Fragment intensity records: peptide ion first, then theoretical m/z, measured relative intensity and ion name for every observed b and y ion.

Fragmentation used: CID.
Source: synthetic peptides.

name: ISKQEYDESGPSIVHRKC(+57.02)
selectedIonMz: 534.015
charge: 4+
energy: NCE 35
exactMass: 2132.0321
mzs: [201.12, 332.85, 351.86, 375.20, 380.87, 432.71, 450.25, 462.23, 463.24, 497.23, 498.77, 516.58, 527.28, 569.26, 570.80, 586.32, 600.30, 635.32, 652.34, 673.99, 692.84, 699.37, 749.38, 774.37, 838.89, 864.41, 902.92]
intensities: [10, 30, 10, 20, 20, 100, 20, 20, 10, 30, 130, 20, 30, 20, 200, 20, 20, 180, 30, 1000, 230, 10, 20, 20, 10, 20, 30]
ion: ["b2", "y8³⁺", "y9³⁺", "b6²⁺", "y10³⁺", "b7²⁺", "y7²⁺", "y12³⁺", "y3", "b8²⁺", "y8²⁺", "y13³⁺", "y9²⁺", "b10²⁺", "y10²⁺", "b5", "y4", "y11²⁺", "b17³⁺", "y17³⁺", "y12²⁺", "y5", "b6", "y13²⁺", "y14²⁺", "b7", "y15²⁺"]

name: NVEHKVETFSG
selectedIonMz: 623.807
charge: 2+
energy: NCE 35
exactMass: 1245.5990
mzs: [214.12, 310.14, 343.16, 384.20, 411.19, 418.72, 452.73, 469.24, 480.22, 517.25, 540.23, 542.77, 566.79, 586.29, 608.32, 639.30, 707.38, 767.39, 836.43, 904.45, 937.47, 1033.49, 1084.54]
intensities: [80, 50, 70, 20, 50, 60, 90, 90, 100, 260, 130, 410, 220, 1000, 120, 40, 160, 170, 230, 290, 110, 330, 50]
ion: ["b2", "y3", "b3", "y7²⁺", "y4", "b7²⁺", "y8²⁺", "b8²⁺", "b4", "y9²⁺", "y5", "b9²⁺", "y10²⁺", "b10²⁺", "b5", "y6", "b6", "y7", "b7", "y8", "b8", "y9", "b9"]

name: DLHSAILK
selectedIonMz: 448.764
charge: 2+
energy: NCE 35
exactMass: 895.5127
mzs: [147.11, 227.11, 229.12, 260.20, 262.63, 334.71, 366.18, 373.28, 391.25, 524.25, 531.35, 637.33, 668.41, 750.41]
intensities: [60, 10, 30, 60, 10, 1000, 130, 40, 370, 30, 340, 110, 220, 90]
ion: ["y1", "b4²⁺", "b2", "y2", "b5²⁺", "y6²⁺", "b3", "y3", "y7²⁺", "b5", "y5", "b6", "y6", "b7"]

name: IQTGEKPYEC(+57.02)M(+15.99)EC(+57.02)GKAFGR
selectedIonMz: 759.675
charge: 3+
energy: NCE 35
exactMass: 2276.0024
mzs: [242.15, 343.20, 379.21, 398.20, 450.25, 462.72, 529.26, 536.24, 578.34, 616.25, 635.36, 657.36, 677.29, 680.78, 741.82, 795.39, 810.83, 821.83, 874.88, 914.39, 917.47, 924.44, 939.40, 967.91, 1018.44, 1023.44, 1046.52, 1051.95, 1071.47, 1231.50, 1620.66]
intensities: [20, 20, 20, 30, 50, 10, 30, 20, 20, 70, 50, 50, 20, 30, 180, 40, 310, 10, 150, 20, 20, 30, 40, 230, 1000, 30, 50, 10, 10, 20, 20]
ion: ["b2", "b3", "y3", "y7²⁺", "y4", "y8²⁺", "b5", "y9²⁺", "y5", "y10²⁺", "y6", "b6", "b11²⁺", "y11²⁺", "b12²⁺", "y7", "y13²⁺", "b13²⁺", "y14²⁺", "b15²⁺", "b8", "y8", "y15²⁺", "y16²⁺", "y17²⁺", "b17²⁺", "b9", "b18²⁺", "y9", "y10", "y13"]

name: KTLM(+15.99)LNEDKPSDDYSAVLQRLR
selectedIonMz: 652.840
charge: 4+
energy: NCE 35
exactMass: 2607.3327
mzs: [471.80, 507.27, 545.28, 549.97, 553.33, 585.27, 588.31, 603.35, 610.84, 631.32, 637.33, 668.35, 669.34, 685.45, 694.84, 707.03, 711.87, 717.40, 752.35, 756.04, 760.40, 774.39, 793.74, 812.08, 824.44, 827.42, 846.44, 881.96, 946.48, 961.47, 962.45, 1003.50, 1060.04, 1089.56]
intensities: [20, 180, 20, 130, 170, 10, 110, 20, 90, 20, 320, 50, 30, 10, 20, 50, 110, 20, 40, 50, 1000, 20, 110, 30, 50, 340, 50, 40, 30, 100, 60, 20, 20, 20]
ion: ["y8²⁺", "y13³⁺", "b9²⁺", "y14³⁺", "y9²⁺", "b15³⁺", "y15³⁺", "b5", "y10²⁺", "y16³⁺", "b11²⁺", "y11²⁺", "y17³⁺", "y5", "b12²⁺", "y18³⁺", "y12²⁺", "b6", "b13²⁺", "y19³⁺", "y13²⁺", "b20³⁺", "y20³⁺", "b21³⁺", "y14²⁺", "y21³⁺", "b7", "y15²⁺", "y16²⁺", "b8", "b17²⁺", "y17²⁺", "y18²⁺", "b9"]

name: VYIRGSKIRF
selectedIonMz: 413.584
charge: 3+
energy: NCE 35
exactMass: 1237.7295
mzs: [263.14, 432.26, 435.27, 488.81, 570.34]
intensities: [40, 20, 40, 1000, 550]
ion: ["b2", "y7²⁺", "y3", "y8²⁺", "y9²⁺"]

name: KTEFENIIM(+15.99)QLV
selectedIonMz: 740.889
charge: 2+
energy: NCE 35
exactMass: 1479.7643
mzs: [231.17, 359.19, 488.26, 506.26, 619.35, 635.30, 682.35, 749.35, 846.48, 862.43, 975.51, 1122.55, 1250.61, 1251.63]
intensities: [10, 30, 20, 120, 100, 70, 1000, 20, 40, 180, 250, 120, 80, 50]
ion: ["y2", "b3", "b8²⁺", "b4", "y5", "b5", "b11²⁺", "b6", "y7", "b7", "b8", "b9", "b10", "y10"]

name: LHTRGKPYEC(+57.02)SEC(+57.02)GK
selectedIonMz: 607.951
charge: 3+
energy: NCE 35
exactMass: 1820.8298
mzs: [204.13, 251.15, 290.62, 347.21, 352.20, 364.16, 370.64, 395.74, 477.27, 493.21, 508.30, 516.69, 541.79, 565.32, 580.24, 621.81, 657.78, 665.32, 693.42, 729.84, 735.83, 740.27, 786.35, 790.47, 809.86, 838.37, 854.88, 869.31, 953.53, 1032.38, 1082.57, 1129.43]
intensities: [33, 330, 77, 121, 33, 275, 22, 55, 176, 55, 66, 22, 165, 813, 253, 55, 55, 44, 659, 341, 44, 461, 1000, 22, 176, 363, 44, 374, 33, 121, 22, 154]
ion: ["y2", "b2", "y5²⁺", "b6²⁺", "b3", "y3", "y6²⁺", "b7²⁺", "b8²⁺", "y4", "b4", "y8²⁺", "b9²⁺", "b5", "y5", "b10²⁺", "y11²⁺", "b11²⁺", "b6", "b12²⁺", "y12²⁺", "y6", "y13²⁺", "b7", "b13²⁺", "b14²⁺", "y14²⁺", "y7", "b8", "y8", "b9", "y9"]